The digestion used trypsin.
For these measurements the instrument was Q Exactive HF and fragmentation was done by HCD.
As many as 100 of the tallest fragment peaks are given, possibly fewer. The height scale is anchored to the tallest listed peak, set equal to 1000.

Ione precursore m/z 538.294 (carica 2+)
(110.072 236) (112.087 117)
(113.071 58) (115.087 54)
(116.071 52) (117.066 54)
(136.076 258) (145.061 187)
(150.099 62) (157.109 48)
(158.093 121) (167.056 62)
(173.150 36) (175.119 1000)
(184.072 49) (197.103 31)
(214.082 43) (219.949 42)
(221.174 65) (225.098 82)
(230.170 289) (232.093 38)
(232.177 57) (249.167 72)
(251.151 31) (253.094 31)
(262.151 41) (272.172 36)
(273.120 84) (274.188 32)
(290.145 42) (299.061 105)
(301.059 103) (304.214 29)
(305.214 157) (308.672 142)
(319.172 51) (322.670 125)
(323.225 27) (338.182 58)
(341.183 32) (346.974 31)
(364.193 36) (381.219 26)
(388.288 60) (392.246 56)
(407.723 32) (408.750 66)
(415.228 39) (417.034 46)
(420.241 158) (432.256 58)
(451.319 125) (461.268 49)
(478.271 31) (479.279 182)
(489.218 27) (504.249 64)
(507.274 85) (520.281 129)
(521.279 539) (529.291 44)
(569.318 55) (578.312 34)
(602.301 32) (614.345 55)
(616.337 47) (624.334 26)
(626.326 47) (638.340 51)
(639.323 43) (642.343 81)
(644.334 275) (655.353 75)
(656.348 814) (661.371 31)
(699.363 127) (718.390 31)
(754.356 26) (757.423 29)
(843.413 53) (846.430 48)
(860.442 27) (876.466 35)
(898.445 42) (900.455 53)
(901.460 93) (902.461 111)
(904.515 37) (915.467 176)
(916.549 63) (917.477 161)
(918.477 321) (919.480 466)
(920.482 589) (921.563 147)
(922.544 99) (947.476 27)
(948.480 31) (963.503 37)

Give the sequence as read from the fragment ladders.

For precursor m/z 538.294 and charge 2+: neutral mass 1074.573 Da.

y ladder (C-terminus first), start = water + proton (19.018):
y1 175.119: +156.101 = R
y2 262.151: +87.032 = S
y3 319.172: +57.021 = G
y4 432.256: +113.084 = L/I
y5 569.318: +137.062 = H
y6 656.348: +87.030 = S
Spacing between the final y ion and MH+: 419.23 = D with the terminal +304.21

b series from the N-terminal end, starting value H+ (1.007):
b1 420.241: +419.234 = D with the terminal +304.21
b2 507.274: +87.033 = S
b3 644.334: +137.060 = H
b4 757.423: +113.089 = L/I
MH+ - H2O - last b ion: 300.15 = residues left unassigned

Assigned peptide [TMTpro]-DSHLGSR, theoretical mass 1074.574 Da. Note that the steps do not separate L from I.

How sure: 0.99
Peak identities:
ion	m/z
imm(H)	110.072
imm(R-NH3)	112.087
y1-H2O	157.109
y1-NH3	158.093
y1	175.119
y2	262.151
whole tag	305.214
y3	319.172
int SHL	338.182
a1	392.246
b5^2	407.723
y4-NH3	415.228
b1	420.241
y4	432.256
a2	479.279
b2	507.274
prec-H2O^2	529.291
y5	569.318
a3	616.337
b3-H2O	626.326
y6-H2O	638.340
y6-NH3	639.323
b3	644.334
y6	656.348
b4	757.423